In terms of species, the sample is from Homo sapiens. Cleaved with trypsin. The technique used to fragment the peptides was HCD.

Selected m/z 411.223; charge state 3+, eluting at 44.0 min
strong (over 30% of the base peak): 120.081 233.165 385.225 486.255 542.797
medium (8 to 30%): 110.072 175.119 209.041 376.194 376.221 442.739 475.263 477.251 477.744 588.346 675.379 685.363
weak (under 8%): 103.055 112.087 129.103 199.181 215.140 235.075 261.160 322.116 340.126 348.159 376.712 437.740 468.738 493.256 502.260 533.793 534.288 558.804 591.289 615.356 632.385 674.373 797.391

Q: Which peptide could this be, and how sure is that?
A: FISDHSITRR - 99%

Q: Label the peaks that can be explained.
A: 175.119 -> y1, 632.385 -> y5, 385.225 -> y6 2+, 442.739 -> y7 2+, 486.255 -> y8 2+, 542.797 -> y9 2+, 261.160 -> b2, 615.356 -> y5-NH3, 376.221 -> y6-H2O 2+, 376.712 -> y6-NH3 2+, 477.251 -> y8-H2O 2+, 477.744 -> y8-NH3 2+, 533.793 -> y9-H2O 2+, 534.288 -> y9-NH3 2+, 233.165 -> a2, 215.140 -> int(IT), 322.116 -> int(SDH-H2O), 340.126 -> int(SDH), 110.072 -> immonium H, 112.087 -> immonium R-NH3, 120.081 -> immonium F